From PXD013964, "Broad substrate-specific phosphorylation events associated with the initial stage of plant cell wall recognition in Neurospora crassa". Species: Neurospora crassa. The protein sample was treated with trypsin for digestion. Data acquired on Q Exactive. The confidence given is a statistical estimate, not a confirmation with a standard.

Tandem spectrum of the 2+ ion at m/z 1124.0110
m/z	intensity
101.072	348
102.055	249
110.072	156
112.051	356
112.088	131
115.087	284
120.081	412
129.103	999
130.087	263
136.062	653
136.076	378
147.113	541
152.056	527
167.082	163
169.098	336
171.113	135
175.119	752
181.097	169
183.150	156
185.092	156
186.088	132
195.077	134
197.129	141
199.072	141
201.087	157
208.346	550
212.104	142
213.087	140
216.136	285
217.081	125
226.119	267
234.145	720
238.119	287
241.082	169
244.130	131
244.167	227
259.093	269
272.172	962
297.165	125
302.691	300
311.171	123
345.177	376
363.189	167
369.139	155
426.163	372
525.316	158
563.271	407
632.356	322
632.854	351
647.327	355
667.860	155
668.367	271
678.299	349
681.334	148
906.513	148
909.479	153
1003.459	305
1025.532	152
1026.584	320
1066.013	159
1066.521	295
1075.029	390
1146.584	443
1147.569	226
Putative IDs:
1. EEQGLPVRPAS[Phospho]PVEDAEESK [90%]
Formula: C91H148N25O39P | Share of listed intensity explained: 38% | Backbone bonds with an ion: 8 of 19 | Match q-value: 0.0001
Peak annotations:
| m/z | ion |
|---|---|
| 101.072 | imm(Q) |
| 102.055 | a1 |
| 112.088 | imm(R-NH3) |
| 129.103 | y1-H2O |
| 130.087 | y1-NH3 |
| 147.113 | y1 |
| 216.136 | y2-H2O |
| 234.145 | y2 |
| 241.082 | b2-H2O |
| 259.093 | b2 |
| 345.177 | y3-H2O |
| 363.189 | y3 |
| 369.139 | b3-H2O |
| 426.163 | b4-H2O |
| 563.271 | y5 |
| 678.299 | y6 |
| 909.479 | b8 |
| 1003.459 | y9 |
| 1075.029 | precursor-H3PO4²⁺ |
| 1146.584 | b11-H3PO4 |